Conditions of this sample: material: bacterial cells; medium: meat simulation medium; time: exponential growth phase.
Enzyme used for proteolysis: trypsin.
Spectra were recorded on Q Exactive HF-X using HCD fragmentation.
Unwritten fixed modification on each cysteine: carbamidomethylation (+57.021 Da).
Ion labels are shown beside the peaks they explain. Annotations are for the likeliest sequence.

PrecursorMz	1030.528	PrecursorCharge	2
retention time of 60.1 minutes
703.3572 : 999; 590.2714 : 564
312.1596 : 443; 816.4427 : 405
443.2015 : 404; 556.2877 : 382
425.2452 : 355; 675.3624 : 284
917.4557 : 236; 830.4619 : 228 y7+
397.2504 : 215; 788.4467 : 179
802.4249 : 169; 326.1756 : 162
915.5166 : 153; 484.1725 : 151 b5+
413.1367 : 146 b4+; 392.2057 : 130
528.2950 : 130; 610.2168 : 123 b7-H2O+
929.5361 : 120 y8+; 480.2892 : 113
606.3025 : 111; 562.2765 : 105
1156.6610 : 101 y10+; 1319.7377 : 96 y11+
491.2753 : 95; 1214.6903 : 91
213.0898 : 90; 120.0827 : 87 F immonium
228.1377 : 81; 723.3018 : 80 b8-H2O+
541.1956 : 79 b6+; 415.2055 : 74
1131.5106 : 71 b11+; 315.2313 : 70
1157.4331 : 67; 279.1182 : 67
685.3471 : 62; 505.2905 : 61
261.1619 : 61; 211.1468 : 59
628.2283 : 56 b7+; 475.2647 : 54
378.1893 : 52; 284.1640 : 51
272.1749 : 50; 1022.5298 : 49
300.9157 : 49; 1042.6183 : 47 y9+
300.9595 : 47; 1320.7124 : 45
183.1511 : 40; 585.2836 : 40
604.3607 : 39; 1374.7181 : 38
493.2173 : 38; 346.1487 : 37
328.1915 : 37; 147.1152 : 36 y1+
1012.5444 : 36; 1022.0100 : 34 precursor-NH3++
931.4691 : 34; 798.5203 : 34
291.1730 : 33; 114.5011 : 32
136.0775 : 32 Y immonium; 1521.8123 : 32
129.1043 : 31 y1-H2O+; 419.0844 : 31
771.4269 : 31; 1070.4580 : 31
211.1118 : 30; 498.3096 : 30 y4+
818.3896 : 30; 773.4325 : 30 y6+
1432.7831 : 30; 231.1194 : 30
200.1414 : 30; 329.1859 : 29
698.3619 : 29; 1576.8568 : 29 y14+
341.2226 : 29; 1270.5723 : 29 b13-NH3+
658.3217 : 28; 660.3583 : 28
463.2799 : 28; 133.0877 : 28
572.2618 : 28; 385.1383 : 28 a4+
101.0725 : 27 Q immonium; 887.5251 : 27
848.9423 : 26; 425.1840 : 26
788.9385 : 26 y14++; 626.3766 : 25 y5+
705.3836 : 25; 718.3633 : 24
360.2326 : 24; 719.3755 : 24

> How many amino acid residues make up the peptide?
19 residues long.

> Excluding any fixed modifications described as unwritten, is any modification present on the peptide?
Yes. Modification(s): cyclisation to pyroglutamate on the N-terminus.

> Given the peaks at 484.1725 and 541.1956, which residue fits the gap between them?
gap=57.0231; residue=glycine (G); residue mass=57.0215

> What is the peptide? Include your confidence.
[Gln->pyro-Glu]-QDDAAGSLYNLVGFQTHLK 0.90

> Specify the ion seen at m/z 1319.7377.
m/z: 1319.7377 | Ion: y11+ | Description: the last 11 residues (YNLVGFQTHLK), charge 1+

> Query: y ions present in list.
y1, y4, y5, y6, y7, y8, y9, y10, y11 and y14.